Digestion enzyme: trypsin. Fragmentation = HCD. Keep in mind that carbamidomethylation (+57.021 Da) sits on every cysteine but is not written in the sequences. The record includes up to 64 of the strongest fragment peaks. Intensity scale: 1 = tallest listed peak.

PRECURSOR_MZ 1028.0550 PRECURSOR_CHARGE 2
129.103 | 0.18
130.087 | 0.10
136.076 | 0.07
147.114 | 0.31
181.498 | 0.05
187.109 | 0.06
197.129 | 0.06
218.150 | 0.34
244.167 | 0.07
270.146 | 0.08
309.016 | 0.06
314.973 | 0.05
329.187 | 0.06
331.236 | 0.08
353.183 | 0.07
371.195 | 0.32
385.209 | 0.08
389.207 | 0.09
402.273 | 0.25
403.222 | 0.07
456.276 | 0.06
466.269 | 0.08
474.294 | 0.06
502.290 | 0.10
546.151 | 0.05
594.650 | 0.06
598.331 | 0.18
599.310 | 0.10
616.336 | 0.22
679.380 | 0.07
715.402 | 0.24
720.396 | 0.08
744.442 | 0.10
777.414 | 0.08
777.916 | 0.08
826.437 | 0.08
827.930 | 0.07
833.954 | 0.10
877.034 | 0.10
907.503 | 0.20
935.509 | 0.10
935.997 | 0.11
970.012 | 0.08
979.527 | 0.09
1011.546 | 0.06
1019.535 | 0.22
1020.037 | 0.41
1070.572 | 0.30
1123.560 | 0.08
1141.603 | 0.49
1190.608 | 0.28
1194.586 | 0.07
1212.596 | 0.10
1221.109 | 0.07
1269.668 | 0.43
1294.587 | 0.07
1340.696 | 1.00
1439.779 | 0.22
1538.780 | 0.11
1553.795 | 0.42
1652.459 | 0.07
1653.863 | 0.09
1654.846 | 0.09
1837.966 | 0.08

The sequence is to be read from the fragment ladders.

The 2+ precursor ion, m/z 1028.0550, has neutral mass 2054.095 Da.

y ladder from the C-terminus, baseline water + proton = 19.018:
y1 147.114: +128.096 = K
y2 218.150: +71.036 = A
y3 331.236: +113.086 = L/I
y4 402.273: +71.037 = A
y ion 744.442: +342.169 = a gap (could be R + W, in either order)
y ion 907.503: +163.061 = Y
y ion 1070.572: +163.069 = Y
y ion 1141.603: +71.031 = A
y ion 1269.668: +128.065 = Q
y ion 1340.696: +71.028 = A
y ion 1439.779: +99.083 = V
Subtracting the last y ion from MH+: 615.32 = an unresolved gap

Start at 1.007 (a proton) and follow the b series from the N-terminus:
b2 187.109: +186.102 = a gap (could be S + V, in either order)
b4 389.207: +202.098 = perhaps T + T
b5 502.290: +113.083 = L/I
b6 616.336: +114.046 = N
b7 715.402: +99.066 = V
b ion 1837.966: +1122.564 = an unresolved gap
MH+ minus water minus the last b ion: 199.13 = a gap (could be A + K, in either order)

These singly charged ions give only part of the sequence: [186.102][202.098]LNVAQAYY[342.169]ALAK. Read L as L or I.

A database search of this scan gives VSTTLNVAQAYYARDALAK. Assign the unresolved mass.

- VS: calculated 186.100, observed 186.102
- TT: calculated 202.095, observed 202.098
- ARD: calculated 342.165, observed 342.169
Whole peptide: calculated 2054.080 Da, measured 2054.095.

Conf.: 99%
Identified fragments:
y1 147.11
y2 218.15
y3 331.24
y4 402.27
y7 744.44
y8 907.50
y9 1070.57
y10 1141.60
y11 1269.67
y12 1340.70
y13 1439.78
y13^2 720.40
y14^2 777.41
y15^2 833.95
b2 187.11
b4 389.21
b5 502.29
b6 616.34
b7 715.40
b17 1837.97
y1-H2O 129.10
y1-NH3 130.09
y18-NH3^2 970.01
b3-H2O 270.15
b4-H2O 371.20
b6-H2O 598.33
b6-NH3 599.31
a5 474.29
p-NH3^2 1019.54
int TLN 329.19
int STTL 403.22
Imm-Y 136.08
y14^2 iso1 777.92
p-NH3^2 iso1 1020.04